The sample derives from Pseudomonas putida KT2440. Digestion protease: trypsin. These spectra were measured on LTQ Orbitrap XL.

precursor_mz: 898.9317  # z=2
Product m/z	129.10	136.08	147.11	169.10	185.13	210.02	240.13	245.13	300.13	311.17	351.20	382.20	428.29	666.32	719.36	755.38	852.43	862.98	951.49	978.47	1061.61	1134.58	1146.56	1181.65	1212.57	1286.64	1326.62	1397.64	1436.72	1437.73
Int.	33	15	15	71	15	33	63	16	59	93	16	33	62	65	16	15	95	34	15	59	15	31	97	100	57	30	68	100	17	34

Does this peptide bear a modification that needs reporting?
Yes. Modification entry: carbamidomethylation on C8.

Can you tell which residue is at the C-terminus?
It is lysine (K).

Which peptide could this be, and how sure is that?
GGLTAANC(+57.02)TVSVWEGFK - firm, 99%

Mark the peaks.
y1-H2O 129.10, y1 147.11, b4-H2O 311.17, y3 351.20, b5-H2O 382.20, y5 666.32, y7 852.43, y8 951.49, y10 1212.57, y11 1326.62, y12 1397.64